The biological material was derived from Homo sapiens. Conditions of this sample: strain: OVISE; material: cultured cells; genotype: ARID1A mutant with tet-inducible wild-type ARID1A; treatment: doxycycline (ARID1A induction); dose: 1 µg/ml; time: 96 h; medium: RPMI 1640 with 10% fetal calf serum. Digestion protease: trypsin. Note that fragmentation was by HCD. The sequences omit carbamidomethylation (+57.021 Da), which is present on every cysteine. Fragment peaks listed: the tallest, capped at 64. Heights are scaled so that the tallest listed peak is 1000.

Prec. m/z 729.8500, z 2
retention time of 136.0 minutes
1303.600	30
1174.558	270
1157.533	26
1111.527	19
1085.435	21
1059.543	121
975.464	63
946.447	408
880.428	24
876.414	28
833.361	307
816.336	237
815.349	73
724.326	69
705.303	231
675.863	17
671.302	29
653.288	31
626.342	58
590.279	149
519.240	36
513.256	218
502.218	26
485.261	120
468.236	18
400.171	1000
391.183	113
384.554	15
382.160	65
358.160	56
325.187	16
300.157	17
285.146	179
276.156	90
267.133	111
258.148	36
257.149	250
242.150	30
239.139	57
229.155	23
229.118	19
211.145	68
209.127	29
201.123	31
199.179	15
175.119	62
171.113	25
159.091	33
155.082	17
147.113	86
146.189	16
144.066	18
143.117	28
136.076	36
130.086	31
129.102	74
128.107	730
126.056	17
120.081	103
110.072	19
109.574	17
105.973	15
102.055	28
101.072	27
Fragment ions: [(147.11, "y1+ +K"), (276.16, "y2+ +E"), (391.18, "y3+ +D"), (519.24, "y4+ +Q"), (590.28, "y5+ +A"), (705.30, "y6+ +D"), (833.36, "y7+ +Q"), (946.45, "y8+ +L"), (1059.54, "y9+ +L"), (1174.56, "y10+ +D"), (1303.60, "y11+ +E"), (285.15, "b2+ +[+42.0106]-LE"), (400.17, "b3+ +D"), (513.26, "b4+ +L"), (626.34, "b5+ +L"), (129.10, "y1-H2O+"), (130.09, "y1-NH3+"), (258.15, "y2-H2O+"), (502.22, "y4-NH3+"), (815.35, "y7-H2O+"), (816.34, "y7-NH3+"), (1157.53, "y10-NH3+"), (267.13, "b2-H2O+"), (382.16, "b3-H2O+"), (128.11, "a1+"), (257.15, "a2+"), (485.26, "a4+"), (201.12, "DL-CO internal"), (229.12, "DL internal"), (242.15, "LQ internal"), (358.16, "EDL internal"), (101.07, "Imm-Q"), (102.06, "Imm-E")]
Proposed peptide: [+42.0106]-LEDLLQDAQDEK
Confidence in the match: 99%
PTMs: acetylation on the N-terminus
Molecular formula: C61H99N15O26
Mass error: -2.1 ppm
Protein: Plectin (PLEC, Q15149)
Residues: 897-908
Measured neutral mass: 1457.685 Da
Order not fixed by the main ion series: none